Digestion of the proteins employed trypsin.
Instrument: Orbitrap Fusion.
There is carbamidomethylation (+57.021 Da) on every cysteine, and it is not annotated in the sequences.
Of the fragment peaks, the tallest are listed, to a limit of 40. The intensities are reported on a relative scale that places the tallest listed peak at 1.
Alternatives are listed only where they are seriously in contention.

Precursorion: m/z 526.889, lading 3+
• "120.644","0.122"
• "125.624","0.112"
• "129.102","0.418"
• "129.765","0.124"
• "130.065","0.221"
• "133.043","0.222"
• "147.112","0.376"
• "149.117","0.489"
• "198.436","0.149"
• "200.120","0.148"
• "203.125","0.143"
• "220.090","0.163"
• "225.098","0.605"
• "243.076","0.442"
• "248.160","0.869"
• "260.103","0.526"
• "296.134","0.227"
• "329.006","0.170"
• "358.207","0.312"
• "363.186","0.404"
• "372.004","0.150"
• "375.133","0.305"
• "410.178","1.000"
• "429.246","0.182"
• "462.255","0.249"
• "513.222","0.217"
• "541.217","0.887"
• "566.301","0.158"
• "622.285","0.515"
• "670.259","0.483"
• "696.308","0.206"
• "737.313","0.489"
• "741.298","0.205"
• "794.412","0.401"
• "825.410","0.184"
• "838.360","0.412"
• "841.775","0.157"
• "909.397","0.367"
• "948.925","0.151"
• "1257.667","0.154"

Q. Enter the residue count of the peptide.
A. Residues: 14.

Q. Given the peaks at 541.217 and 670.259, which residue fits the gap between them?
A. Delta = 129.042; match: glutamate (E) (residue mass 129.043).

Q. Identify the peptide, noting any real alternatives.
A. SHANMEATDCVDTK
ID confidence: very strong

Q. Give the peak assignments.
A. y1-H2O = 129.102, imm(C(cam)) = 133.043, y1 = 147.112, b2 = 225.098, y2 = 248.160, b3 = 296.134, y3 = 363.186, int NME = 375.133, b4 = 410.178, y4 = 462.255, a5 = 513.222, b5 = 541.217, y5 = 622.285, b6 = 670.259, y6 = 737.313, b7 = 741.298, y7 = 838.360, y8 = 909.397

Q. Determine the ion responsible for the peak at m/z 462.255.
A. The ion at m/z 462.255 is y4, corresponding to the last 4 residues (VDTK), charge 1+.

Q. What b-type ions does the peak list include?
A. b2, b3, b4, b5, b6 and b7.

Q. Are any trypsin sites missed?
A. None.

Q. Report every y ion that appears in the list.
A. y1, y2, y3, y4, y5, y6, y7 and y8.